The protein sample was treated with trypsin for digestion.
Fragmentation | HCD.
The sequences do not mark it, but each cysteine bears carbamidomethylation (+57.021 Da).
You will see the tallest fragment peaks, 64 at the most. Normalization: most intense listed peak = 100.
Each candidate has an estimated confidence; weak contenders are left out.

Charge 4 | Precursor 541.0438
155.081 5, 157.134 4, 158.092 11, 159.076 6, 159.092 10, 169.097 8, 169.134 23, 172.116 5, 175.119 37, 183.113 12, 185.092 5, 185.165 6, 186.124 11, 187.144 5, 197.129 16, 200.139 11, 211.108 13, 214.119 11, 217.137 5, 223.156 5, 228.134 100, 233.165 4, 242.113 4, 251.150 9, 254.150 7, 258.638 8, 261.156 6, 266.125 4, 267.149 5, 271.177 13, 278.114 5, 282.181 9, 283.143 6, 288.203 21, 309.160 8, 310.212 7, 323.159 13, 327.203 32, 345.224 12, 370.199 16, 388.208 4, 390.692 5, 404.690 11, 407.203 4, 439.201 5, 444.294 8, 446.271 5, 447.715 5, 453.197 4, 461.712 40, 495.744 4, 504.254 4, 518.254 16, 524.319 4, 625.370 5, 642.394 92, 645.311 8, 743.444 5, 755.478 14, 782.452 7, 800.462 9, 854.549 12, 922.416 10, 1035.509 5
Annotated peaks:
y1 +R	175.119
y2 +I	288.203
y3 +G	345.224
y4 +V	444.294
y5(2+) +P	271.177
y6 +T	642.394
y7 +T	743.444
y8 +G	800.462
b2 +HL	251.150
b3 +H	388.208
b4(2+) +Q	258.638
b5 +E	645.311
b5(2+)	323.159
b6(2+) +Y	404.690
b7 +N	922.416
b7(2+)	461.712
b8 +L	1035.509
b8(2+)	518.254
y1-17	158.092
y5-17	524.319
y6-17	625.370
y8-18	782.452
b3-18	370.199
b7-17(2+)	453.197
a2	223.156
internal GT	159.076
internal PV-28	169.134
internal NV-28	186.124
internal PV	197.129
internal NV	214.119
internal PVG	254.150
internal HQ	266.125
internal YN	278.114
Top candidate: HLHQEYNLLNVGTTPVGIR (very high)
Modified residues: none; Error: +1.0 ppm; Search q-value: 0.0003; Neutral mass: 2160.146 Da; Stretches of unproven order: H1-L2, L9-V11
Further peaks fit a co-eluting peptide: INVIPVLASR (2+, m/z 541.34): b2 228.134, b3 327.203, y4 446.271, y7 755.478, y8 854.549